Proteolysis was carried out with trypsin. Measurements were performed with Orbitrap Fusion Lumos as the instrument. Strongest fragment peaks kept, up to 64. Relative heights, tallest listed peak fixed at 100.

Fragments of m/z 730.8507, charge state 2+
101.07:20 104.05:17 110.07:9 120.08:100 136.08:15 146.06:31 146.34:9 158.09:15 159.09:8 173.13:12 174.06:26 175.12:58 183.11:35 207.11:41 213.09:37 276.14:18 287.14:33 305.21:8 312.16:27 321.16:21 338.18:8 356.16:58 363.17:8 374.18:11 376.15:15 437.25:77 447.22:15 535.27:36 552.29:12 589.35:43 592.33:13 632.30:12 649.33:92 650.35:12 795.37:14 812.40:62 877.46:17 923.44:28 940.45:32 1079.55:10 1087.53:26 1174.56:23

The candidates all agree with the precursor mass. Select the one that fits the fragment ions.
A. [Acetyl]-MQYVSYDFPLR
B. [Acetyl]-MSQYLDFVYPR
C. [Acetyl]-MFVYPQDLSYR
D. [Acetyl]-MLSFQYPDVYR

D
Series b and y, matched ions: 2 for A, 2 for B, 3 for C and 12 for D.

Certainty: 0.99
Peak annotations:
| m/z | ion |
|---|---|
| 101.07 | Q immonium |
| 104.05 | M immonium |
| 120.08 | F immonium |
| 136.08 | Y immonium |
| 146.06 | a1 |
| 158.09 | y1-NH3 |
| 174.06 | b1 |
| 175.12 | y1 |
| 213.09 | internal PD |
| 276.14 | internal FQ |
| 287.14 | b2 |
| 312.16 | internal PDV |
| 321.16 | y2-NH3 |
| 338.18 | y2 |
| 356.16 | b3-H2O |
| 363.17 | internal SFQ |
| 374.18 | b3 |
| 437.25 | y3 |
| 535.27 | y8-H2O²⁺ |
| 552.29 | y4 |
| 632.30 | y5-NH3 |
| 649.33 | y5 |
| 795.37 | y6-NH3 |
| 812.40 | y6 |
| 923.44 | y7-NH3 |
| 940.45 | y7 |
| 1087.53 | y8 |
| 1174.56 | y9 |